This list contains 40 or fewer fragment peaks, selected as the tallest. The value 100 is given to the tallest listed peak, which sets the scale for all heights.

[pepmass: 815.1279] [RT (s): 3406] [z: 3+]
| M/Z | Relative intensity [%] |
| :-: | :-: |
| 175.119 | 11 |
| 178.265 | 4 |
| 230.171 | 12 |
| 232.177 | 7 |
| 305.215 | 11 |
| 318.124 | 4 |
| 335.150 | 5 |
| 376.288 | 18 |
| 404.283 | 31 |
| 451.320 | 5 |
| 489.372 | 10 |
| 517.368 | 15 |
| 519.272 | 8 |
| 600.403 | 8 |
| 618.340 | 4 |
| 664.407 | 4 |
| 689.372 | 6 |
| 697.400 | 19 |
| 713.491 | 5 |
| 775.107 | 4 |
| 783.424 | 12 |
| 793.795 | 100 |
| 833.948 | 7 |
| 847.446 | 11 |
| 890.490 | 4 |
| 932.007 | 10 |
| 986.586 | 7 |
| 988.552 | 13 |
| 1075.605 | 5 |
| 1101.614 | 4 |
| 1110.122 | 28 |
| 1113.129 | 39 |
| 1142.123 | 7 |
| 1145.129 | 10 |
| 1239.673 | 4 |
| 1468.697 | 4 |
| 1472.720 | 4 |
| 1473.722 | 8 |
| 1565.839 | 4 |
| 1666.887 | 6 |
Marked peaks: 175.119 [y1], 335.150 [y2], 519.272 [y4], 618.340 [y5], 689.372 [y6], 847.446 [y8], 697.400 [y10++], 1565.839 [y12], 783.424 [y12++], 1666.887 [y13], 833.948 [y13++], 890.490 [y14++], 404.283 [b1], 517.368 [b2], 664.407 [b3], 318.124 [y2-NH3], 600.403 [b3-CH4SO], 713.491 [b4-CH4SO], 986.586 [b7-CH4SO], 376.288 [a1], 489.372 [a2], 793.795 [precursor-CH4SO+++], 305.215 [tag ion]
Match: [TMTpro]-VIM[Oxidation]ITGDNK[TMTpro]GTAVAIC[Carbamidomethyl]R (firm)
Modifications: a TMTpro tag on the N-terminus, oxidation on M3, a TMTpro tag on K9 and carbamidomethylation on C16 | Formula: C92[13C]14H185N25[15N]4O31S2 | Calculated monoisotopic mass: 2442.3584 Da | Mass error: +1.4 ppm | Intensity explained: 65% | Backbone bonds with an ion: 12 of 16 | Precursor neutral mass: 2442.362 Da | Stretches of unproven order: G6-D7, N8-K9, G10-T11, A14-I15

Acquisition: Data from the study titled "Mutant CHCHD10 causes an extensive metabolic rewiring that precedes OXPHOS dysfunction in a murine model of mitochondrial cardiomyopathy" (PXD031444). Material from Mus musculus was analysed. Sample conditions: material: heart. Cleavage enzyme: trypsin. For these measurements the instrument was Orbitrap Fusion Lumos and fragmentation was done by HCD.